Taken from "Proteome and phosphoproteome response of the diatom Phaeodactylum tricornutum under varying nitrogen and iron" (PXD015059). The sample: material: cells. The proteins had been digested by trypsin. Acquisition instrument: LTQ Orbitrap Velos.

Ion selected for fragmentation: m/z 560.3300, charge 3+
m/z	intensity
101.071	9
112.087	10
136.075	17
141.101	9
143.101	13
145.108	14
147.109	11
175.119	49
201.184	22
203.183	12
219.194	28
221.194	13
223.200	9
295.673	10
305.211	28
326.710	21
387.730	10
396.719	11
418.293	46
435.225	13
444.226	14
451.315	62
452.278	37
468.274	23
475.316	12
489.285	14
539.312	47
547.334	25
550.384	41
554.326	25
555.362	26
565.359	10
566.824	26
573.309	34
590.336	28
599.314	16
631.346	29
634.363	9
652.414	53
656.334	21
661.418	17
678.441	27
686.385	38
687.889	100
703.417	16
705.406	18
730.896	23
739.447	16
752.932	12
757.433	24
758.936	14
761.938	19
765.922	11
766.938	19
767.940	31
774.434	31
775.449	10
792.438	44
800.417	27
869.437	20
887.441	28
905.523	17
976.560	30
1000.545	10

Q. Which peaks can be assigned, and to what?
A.
  175.119 y_1
  489.285 y_4
  590.336 y_5
  295.673 y_5^2
  703.417 y_6
  387.730 y_7^2
  566.824 y_11^2
  631.346 y_12^2
  418.293 b_1
  547.334 b_2
  634.363 b_3
  705.406 b_4
  792.438 b_5
  905.523 b_6
  976.560 b_7
  752.932 b_12^2
  573.309 y_5-17
  686.385 y_6-17
  757.433 y_7-17
  774.434 b_5-18
  554.326 precursor-18^3
  112.087 imm R-17
  305.211 cleaved tag

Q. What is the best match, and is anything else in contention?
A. (+304.21)-LESASLAITTGRR, 99%

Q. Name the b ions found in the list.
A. b1, b2, b3, b4, b5, b6, b7 and b12.

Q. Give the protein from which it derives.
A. Uncharacterized protein (PHATRDRAFT_bd1649, B7S406), residues 326 to 338.